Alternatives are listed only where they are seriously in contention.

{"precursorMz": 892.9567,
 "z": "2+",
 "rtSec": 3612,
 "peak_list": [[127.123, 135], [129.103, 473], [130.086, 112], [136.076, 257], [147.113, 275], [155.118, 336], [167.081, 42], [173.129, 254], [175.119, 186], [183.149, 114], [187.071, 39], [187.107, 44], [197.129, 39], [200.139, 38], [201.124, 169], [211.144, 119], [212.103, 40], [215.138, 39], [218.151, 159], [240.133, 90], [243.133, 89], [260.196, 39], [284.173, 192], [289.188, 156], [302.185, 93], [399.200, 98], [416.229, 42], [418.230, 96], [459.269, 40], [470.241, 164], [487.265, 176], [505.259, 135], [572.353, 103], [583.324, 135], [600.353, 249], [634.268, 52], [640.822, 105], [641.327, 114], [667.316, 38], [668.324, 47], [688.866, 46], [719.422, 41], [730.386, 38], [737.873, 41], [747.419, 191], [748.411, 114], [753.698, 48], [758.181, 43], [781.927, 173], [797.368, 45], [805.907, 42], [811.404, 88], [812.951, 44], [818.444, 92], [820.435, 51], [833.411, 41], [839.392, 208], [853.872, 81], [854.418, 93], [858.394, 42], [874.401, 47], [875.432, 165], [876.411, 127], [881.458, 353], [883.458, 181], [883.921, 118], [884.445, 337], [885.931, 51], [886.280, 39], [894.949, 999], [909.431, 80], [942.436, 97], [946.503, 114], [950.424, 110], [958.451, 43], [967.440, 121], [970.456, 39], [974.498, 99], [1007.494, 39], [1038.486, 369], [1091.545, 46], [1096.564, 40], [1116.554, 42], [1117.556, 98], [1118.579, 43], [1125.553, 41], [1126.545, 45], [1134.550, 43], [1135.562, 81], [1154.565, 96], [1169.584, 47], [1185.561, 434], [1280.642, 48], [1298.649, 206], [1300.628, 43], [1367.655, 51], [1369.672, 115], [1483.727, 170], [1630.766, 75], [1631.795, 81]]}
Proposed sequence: [Delta:H(2)C(2)]-KFNALFAQGNYSEAAK, probability 90%
Modified residues: an acetaldehyde adduct on the N-terminus | Calculated monoisotopic mass: 1783.8893 Da | Precursor error: +5.3 ppm | Matched intensity: 55% | Cleavages seen: 14 of 15 | Precursor neutral mass: 1783.899 Da
Fragment assignments: y1 147.113 | y2 218.151 | y3 289.188 | y4 418.230 | y5 505.259 | y6 668.324 | y8 839.392 | y9 967.440 | y10 1038.486 | y11 1185.561 | y12 1298.649 | y13 1369.672 | y14 1483.727 | y15 1630.766 | b1 155.118 | b2 302.185 | b3 416.229 | b4 487.265 | b5 600.353 | b6 747.419 | b7 818.444 | b8 946.503 | b11 1280.642 | b11^2+ 640.822 | b12 1367.655 | y1-H2O 129.103 | y1-NH3 130.086 | y2-H2O 200.139 | y2-NH3 201.124 | y9-NH3 950.424 | b2-H2O 284.173 | b3-NH3 399.200 | b4-NH3 470.241 | b5-NH3 583.324 | b6-NH3 730.386 | a1 127.123 | a4 459.269 | a5 572.353 | a6 719.422 | prec-NH3^2+ 884.445 | immonium Y 136.076 | b11^2+ iso1 641.327

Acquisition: The study's record names Homo sapiens and Mus musculus. Recorded for this sample: strain: hiPSC-derived induced neurons; material: induced neurons; time: 3 weeks; extract: postsynaptic density fraction. Peptides were generated by digestion with trypsin. Peptides were fragmented with HCD and the spectra were recorded on Q Exactive.